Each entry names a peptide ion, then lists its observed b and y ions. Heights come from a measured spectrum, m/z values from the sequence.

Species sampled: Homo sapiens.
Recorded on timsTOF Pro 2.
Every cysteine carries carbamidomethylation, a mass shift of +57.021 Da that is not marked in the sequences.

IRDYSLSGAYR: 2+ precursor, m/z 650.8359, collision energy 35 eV
270.19 100 b2
466.24 61 y4
553.27 91 y5
666.36 40 y6
748.40 33 b6
835.43 40 b7
916.45 64 y8
963.49 53 b9
1031.48 20 y9
1126.55 64 b10

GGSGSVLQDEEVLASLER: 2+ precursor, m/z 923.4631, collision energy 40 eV
304.16 100 y2
417.25 64 y3
445.20 92 b6
504.28 62 y4
558.29 45 b7
575.31 70 y5
686.35 85 b8
688.40 74 y6
787.47 42 y7
801.37 71 b9
916.51 80 y8
1045.55 54 y9
1059.46 31 b11
1160.58 14 y10
1288.64 23 y11
1342.65 50 b14
1401.72 63 y12

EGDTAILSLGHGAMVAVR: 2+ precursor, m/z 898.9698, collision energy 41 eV
474.18 24 b5
575.33 46 y5
587.27 72 b6
700.35 99 b7
703.39 9 y7
840.45 66 y8
897.47 30 y9
900.47 100 b9
957.49 40 b10
1010.56 59 y10
1097.59 9 y11
1210.67 75 y12
1353.65 27 b14
1452.72 22 b15

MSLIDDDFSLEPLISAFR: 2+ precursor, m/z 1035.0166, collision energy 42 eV
332.16 32 b3
393.22 13 y3
480.26 37 y4
560.27 40 b5
593.34 13 y5
675.30 25 b6
790.33 32 b7
803.48 100 y7
932.52 26 y8
937.40 13 b8
1045.60 33 y9
1132.64 39 y10
1266.56 27 b11
1394.73 14 y12
1509.76 5 y13

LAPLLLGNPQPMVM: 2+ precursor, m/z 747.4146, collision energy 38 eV
249.13 61 y2
282.18 59 b3
477.22 62 y4
508.35 66 b5
621.43 100 b6
678.45 70 b7
702.33 98 y6
792.50 65 b8
889.55 57 b9
1017.61 23 b10
1245.70 36 b12

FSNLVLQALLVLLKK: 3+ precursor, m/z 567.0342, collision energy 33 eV
501.38 95 y4
513.36 94 y9++
713.53 84 y6
802.45 44 b7
826.61 100 y7
873.48 30 b8
897.65 34 y8
1025.71 86 y9
1138.79 25 y10
1237.86 53 y11

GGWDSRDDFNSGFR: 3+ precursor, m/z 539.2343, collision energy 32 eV
379.21 89 y3
466.24 48 y4
518.71 86 b9++
580.28 95 y5
600.77 71 y10++
647.76 100 b12++
658.29 86 y11++
659.29 64 b6
751.33 83 y12++
842.38 43 y7
889.34 18 b8
957.41 75 y8
1036.41 9 b9

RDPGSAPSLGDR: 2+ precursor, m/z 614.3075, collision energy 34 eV
272.14 60 b2
460.25 61 y4
584.28 52 b6
644.34 100 y6
715.37 51 y7
768.36 64 b8
881.45 56 b9
938.47 76 b10
956.48 87 y10
1053.50 50 b11
1071.51 47 y11

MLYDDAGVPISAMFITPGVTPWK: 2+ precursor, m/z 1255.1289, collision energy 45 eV
766.31 15 b7
784.44 85 y7
865.38 33 b8
885.48 100 y8
1511.69 75 b14

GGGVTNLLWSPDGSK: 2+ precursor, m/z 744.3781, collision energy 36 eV
291.17 38 y3
372.19 46 b5
406.19 53 y4
486.23 31 b6
503.25 87 y5
590.28 51 y6
599.31 58 b7
776.36 100 y7
889.44 53 y8
898.48 6 b9
985.51 17 b10
1002.53 26 y9
1082.56 35 b11
1116.57 67 y10
1217.62 48 y11